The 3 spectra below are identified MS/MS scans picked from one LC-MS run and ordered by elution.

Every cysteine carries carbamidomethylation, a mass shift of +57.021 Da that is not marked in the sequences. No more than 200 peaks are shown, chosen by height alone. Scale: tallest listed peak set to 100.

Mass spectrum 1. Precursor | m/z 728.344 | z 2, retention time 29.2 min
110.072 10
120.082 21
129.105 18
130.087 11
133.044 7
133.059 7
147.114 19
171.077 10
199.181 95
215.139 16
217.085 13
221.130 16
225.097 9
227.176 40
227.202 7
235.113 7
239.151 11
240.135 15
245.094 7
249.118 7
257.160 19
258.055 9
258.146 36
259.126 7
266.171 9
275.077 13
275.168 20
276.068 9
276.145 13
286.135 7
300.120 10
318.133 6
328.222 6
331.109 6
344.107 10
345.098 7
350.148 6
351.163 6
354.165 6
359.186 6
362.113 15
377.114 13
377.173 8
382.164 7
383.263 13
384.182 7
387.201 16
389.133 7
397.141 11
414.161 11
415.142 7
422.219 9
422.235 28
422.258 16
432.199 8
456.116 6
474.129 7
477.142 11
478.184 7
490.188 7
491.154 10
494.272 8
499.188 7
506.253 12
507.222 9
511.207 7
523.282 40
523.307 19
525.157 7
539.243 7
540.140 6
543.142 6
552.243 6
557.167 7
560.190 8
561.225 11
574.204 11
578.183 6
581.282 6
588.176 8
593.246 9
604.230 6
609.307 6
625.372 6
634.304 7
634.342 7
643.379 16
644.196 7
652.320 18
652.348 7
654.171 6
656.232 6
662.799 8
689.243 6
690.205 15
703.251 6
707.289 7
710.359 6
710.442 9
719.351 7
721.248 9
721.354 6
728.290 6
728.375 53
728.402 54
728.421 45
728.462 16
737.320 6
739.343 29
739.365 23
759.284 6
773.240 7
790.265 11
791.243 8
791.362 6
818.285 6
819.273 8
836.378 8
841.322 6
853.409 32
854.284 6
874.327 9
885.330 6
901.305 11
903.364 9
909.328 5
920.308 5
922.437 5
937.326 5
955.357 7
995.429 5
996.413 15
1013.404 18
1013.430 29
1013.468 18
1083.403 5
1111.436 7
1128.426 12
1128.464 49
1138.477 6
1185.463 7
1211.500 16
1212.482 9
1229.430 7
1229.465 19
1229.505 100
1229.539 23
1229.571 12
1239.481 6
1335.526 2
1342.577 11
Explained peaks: y1 147.114 | y2 275.168 | y3 422.235 | y4 523.282 | y5 652.320 | y6 739.365 | y7 853.409 | y8 1013.430 | y8 2+ 507.222 | y9 1128.464 | y10 1229.505 | y11 1342.577 | b2 227.176 | b3 328.222 | y1-NH3 130.087 | y2-H2O 257.160 | y2-NH3 258.146 | y4-NH3 506.253 | y6-H2O 721.354 | y7-NH3 836.378 | y8-H2O 995.429 | y8-NH3 996.413 | y9-NH3 1111.436 | y10-H2O 1211.500 | y10-NH3 1212.482 | y11-H2O 2+ 662.799 | a2 199.181 | p-H2O 2+ 719.351 | LT internal 215.139 | CN internal 275.077 | CNS internal 362.113 | TDC internal 377.114 | TDCN internal 491.154 | F immonium 120.082 | C(cam) immonium 133.044
Proposed sequence: LLTDCNSETFQK, 0.99
Modified residues: only the fixed ones; Monoisotopic mass: 1454.6711 Da; Bond coverage: 11 of 11; Organism: Mus musculus; Order taken from the database: none

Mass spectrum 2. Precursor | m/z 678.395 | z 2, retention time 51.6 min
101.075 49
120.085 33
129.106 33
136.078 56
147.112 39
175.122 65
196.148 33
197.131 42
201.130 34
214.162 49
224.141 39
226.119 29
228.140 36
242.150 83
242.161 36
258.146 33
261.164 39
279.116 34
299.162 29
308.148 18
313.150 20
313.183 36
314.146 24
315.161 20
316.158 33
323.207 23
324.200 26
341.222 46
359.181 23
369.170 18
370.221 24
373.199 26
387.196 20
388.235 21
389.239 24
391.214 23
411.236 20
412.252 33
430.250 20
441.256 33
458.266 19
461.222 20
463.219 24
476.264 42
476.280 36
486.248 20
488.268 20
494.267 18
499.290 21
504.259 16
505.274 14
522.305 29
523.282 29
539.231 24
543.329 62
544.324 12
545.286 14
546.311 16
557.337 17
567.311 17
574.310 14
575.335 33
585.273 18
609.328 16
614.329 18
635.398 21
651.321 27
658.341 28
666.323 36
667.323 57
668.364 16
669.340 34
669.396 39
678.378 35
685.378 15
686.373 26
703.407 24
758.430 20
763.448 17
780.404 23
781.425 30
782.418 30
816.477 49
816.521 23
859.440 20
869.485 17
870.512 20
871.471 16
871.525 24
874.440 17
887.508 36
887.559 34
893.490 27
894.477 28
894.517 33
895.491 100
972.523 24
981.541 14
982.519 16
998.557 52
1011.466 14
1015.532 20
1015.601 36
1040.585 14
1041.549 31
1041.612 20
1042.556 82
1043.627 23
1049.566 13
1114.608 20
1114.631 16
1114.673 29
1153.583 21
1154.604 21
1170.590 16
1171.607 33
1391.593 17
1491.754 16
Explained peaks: y1 147.112 | y3 389.239 | y4 476.264 | y5 575.335 | y6 703.407 | y7 816.477 | y8 887.508 | y10 1114.631 | b2 242.150 | b3 341.222 | y2-H2O 258.146 | y4-H2O 458.266 | y5-H2O 557.337 | y6-H2O 685.378 | y6-NH3 686.373 | y9-NH3 998.557 | y9-H2O 2+ 499.290 | b2-H2O 224.141 | b3-H2O 323.207 | b5-H2O 522.305 | b5-NH3 523.282 | b6-H2O 635.398 | b7-H2O 763.448 | p-H2O 2+ 669.396 | QAL internal 313.183 | LVQA internal 412.252
Proposed sequence: QLVQALQVSLEK, 0.99
Modified residues: none; Monoisotopic mass: 1354.7820 Da; Bond coverage: 9 of 11; Organism: Mus musculus; Order taken from the database: Q1-L2, L10-E11

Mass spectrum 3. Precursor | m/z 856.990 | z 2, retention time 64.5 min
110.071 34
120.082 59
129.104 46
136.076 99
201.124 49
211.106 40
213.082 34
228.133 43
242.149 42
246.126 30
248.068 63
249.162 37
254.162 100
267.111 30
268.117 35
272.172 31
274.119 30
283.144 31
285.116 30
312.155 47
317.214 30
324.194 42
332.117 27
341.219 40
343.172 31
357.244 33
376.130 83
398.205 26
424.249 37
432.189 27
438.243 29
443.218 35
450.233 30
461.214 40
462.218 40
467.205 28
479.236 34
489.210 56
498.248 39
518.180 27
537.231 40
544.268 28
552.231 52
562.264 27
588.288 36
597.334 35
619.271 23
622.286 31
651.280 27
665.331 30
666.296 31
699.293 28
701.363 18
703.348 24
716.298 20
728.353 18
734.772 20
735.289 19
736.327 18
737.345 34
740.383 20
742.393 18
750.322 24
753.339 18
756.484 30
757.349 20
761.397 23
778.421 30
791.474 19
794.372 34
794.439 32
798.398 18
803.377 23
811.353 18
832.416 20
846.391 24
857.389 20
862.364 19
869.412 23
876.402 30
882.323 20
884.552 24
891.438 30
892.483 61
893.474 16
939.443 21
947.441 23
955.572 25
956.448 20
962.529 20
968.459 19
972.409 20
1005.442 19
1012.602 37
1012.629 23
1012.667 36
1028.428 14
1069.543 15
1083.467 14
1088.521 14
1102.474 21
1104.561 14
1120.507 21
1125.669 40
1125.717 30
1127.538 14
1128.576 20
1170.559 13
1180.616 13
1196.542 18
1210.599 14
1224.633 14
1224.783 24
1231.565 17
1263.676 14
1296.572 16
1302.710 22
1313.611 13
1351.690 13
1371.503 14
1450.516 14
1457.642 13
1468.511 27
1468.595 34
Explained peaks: y3 317.214 | y7 756.484 | y9 884.552 | y10 955.572 | y11 1012.602 | y12 1125.717 | y13 1224.783 | b2 248.068 | b3 376.130 | b4 489.210 | b5 588.288 | b6 701.363 | b7-H2O 740.383 | b9-NH3 869.412 | b12-H2O 1180.616 | a4 461.214
Proposed sequence: SCQLVLGAGALQVVGLK, 0.90
Modified residues: only the fixed ones; Monoisotopic mass: 1711.9655 Da; Bond coverage: 9 of 16; Organism: Mus musculus; Order taken from the database: S1-C2, G9-A10, L11-V14, G15-K17

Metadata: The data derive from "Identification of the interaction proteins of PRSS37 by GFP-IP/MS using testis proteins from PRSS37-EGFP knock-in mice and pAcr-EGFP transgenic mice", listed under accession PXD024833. The analysed material came from Mus musculus. enzyme=trypsin. The measurements were made on TripleTOF 5600.